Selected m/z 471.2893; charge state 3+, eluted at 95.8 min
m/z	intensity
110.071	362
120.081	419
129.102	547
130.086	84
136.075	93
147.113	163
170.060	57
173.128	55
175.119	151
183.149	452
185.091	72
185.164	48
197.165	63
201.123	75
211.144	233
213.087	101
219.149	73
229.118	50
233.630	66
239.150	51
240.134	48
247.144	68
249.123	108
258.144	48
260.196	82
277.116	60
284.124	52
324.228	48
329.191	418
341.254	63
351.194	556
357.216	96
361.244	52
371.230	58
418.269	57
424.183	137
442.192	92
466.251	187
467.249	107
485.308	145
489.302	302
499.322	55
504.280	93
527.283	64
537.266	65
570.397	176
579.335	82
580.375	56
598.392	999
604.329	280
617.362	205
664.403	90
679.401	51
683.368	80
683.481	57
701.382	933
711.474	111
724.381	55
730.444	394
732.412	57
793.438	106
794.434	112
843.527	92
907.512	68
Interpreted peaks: 147.113 -> y(1) +K | 260.196 -> y(2) +L | 361.244 -> y(3) +T | 418.269 -> y(4) +G | 489.302 -> y(5) +A | 604.329 -> y(6) +D | 701.382 -> y(7) +P | 351.194 -> y(7)++ | 341.254 -> b(3) +KLV | 485.308 -> b(5) +SG | 598.392 -> b(6) +L | 711.474 -> b(7) +I | 129.102 -> y(1)-H2O | 130.086 -> y(1)-NH3 | 201.123 -> y(4)-NH3++ | 683.368 -> y(7)-H2O | 324.228 -> b(3)-NH3 | 580.375 -> b(6)-H2O | 570.397 -> a(6) | 683.481 -> a(7) | 240.134 -> internal SGL-H2O | 258.144 -> internal SGL | 284.124 -> internal PDA | 357.216 -> internal LVSG | 371.230 -> internal SGLI | 442.192 -> internal PDAGT
Top candidate: KLVSGLIPDAGTLK
Probability: 0.99
Formula: C64H114N16O19
Theoretical neutral mass: 1410.8446 Da
Precursor mass error: +1.0 ppm
Intensity explained: 51%
Bonds covered: 10 of 13
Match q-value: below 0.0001
Neutral mass: 1410.846 Da
Order not fixed by the main ion series: K1-V3, S4-G5

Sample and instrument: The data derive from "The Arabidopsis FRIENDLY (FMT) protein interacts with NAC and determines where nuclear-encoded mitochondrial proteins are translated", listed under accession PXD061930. Biological source: Arabidopsis thaliana. The proteins were cleaved with trypsin. MS instrument: Q Exactive Plus.